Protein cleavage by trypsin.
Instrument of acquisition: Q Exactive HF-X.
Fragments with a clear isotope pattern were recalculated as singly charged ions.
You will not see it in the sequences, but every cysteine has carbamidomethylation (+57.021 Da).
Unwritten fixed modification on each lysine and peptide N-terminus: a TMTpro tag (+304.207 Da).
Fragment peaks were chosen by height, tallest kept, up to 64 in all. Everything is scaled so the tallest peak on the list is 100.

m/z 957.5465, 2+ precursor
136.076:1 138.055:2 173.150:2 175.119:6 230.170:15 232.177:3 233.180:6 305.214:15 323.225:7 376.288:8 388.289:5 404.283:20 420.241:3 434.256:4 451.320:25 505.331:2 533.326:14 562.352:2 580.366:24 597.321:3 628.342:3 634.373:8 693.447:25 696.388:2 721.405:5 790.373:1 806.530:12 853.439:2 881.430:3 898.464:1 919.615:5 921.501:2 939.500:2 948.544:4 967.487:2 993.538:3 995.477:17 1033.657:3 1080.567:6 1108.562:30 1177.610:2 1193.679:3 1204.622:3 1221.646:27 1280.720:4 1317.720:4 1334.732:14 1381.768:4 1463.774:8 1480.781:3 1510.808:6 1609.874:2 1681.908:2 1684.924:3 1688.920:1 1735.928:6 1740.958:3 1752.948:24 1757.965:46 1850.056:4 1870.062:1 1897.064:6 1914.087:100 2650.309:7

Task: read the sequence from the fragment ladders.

The neutral mass is 1913.078 Da for the 2+ precursor at m/z 957.5465.

y series, read from the C-terminus, beginning at water plus a proton (19.018):
y1 451.320: +432.302 = K(+304.21)
y2 580.366: +129.046 = E
y3 693.447: +113.081 = L/I
y4 806.530: +113.083 = L/I
y5 919.615: +113.085 = L/I
y6 1033.657: +114.042 = N
y7 1193.679: +160.022 = C(+57.02)
y8 1280.720: +87.041 = S
y9 1381.768: +101.048 = T
y10 1510.808: +129.040 = E
Last y ion to MH+: 403.28 = V with the terminal +304.21

b series, N-terminal residue first, counted from a proton (1.007):
b1 404.283: +403.276 = V with the terminal +304.21
b2 533.326: +129.043 = E
b3 634.373: +101.047 = T
b4 721.405: +87.032 = S
b5 881.430: +160.025 = C(+57.02)
b6 995.477: +114.047 = N
b7 1108.562: +113.085 = L/I
b8 1221.646: +113.084 = L/I
b9 1334.732: +113.086 = L/I
b10 1463.774: +129.042 = E
Last b ion to MH+ minus water: 432.30 = K(+304.21)

Record: peptide VETSCNLIIEK, matched; mass 1913.079 Da, calculated. Note that the steps do not separate L from I.

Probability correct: 99%
Identified fragments: 305.214 [intact tag]; 376.288 [a1]; 404.283 [b1]; 451.320 [y1]; 505.331 [a2]; 533.326 [b2]; 562.352 [y2-18]; 580.366 [y2]; 634.373 [b3]; 693.447 [y3]; 721.405 [b4]; 806.530 [y4]; 853.439 [a5]; 881.430 [b5]; 919.615 [y5]; 948.544 [precursor-18^2]; 967.487 [a6]; 995.477 [b6]; 1033.657 [y6]; 1080.567 [a7]; 1108.562 [b7]; 1193.679 [y7]; 1204.622 [b8-17]; 1221.646 [b8]; 1280.720 [y8]; 1334.732 [b9]; 1381.768 [y9]; 1463.774 [b10]; 1510.808 [y10]; 1914.087 [precursor]